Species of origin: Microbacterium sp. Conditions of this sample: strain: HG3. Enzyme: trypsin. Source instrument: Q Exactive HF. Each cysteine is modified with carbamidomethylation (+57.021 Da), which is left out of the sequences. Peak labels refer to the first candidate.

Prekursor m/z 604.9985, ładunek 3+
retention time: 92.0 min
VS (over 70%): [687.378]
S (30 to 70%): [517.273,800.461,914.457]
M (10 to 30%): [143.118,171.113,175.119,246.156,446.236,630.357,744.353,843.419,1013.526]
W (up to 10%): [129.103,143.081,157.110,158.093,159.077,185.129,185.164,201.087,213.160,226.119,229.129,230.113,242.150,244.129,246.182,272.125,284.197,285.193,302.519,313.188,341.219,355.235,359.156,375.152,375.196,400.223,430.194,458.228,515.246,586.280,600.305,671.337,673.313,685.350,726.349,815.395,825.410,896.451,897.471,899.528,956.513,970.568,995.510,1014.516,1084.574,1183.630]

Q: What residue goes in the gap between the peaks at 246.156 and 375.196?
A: Between the peaks lies a gap of 129.040, matching glutamate (E), for which the residue mass is 129.043.

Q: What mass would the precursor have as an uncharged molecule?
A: 1811.974 Da, calculated as (m/z − 1.00728) × 3.

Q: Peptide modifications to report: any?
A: Negative.

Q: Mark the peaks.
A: y1 (175.119), y2 (246.156), y3 (375.196), y4 (446.236), y5 (517.273), y6 (630.357), y7 (687.378), y8 (800.461), y9 (899.528), y10 (970.568), b2 (244.129), b3 (359.156), b5 (515.246), b7 (673.313), b8 (744.353), b9 (843.419), b10 (914.457), b11 (1013.526), b13 (1183.630), y1-H2O (157.110), y1-NH3 (158.093), y2-NH3 (229.129), b2-H2O (226.119), b9-H2O (825.410), b10-H2O (896.451), b11-H2O (995.510), internal AA (143.081), internal AV-CO (143.118), internal SA (159.077), internal AV (171.113), internal LA (185.129), internal VL-CO (185.164), internal AE (201.087), internal VL (213.160), internal SAA (230.113), internal AAV (242.150), internal DGV (272.125), internal AVL (284.197), internal AAVA (313.188), internal AVAV (341.219), internal LGLA (355.235)

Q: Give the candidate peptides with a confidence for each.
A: DKDGVSAAVAVLGLAAEAR
Match probability: 0.98

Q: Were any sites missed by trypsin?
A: Missed cleavages: 1; C-terminal to K2.

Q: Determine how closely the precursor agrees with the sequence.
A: The m/z calculates to 604.9987, so the error is -0.3 ppm.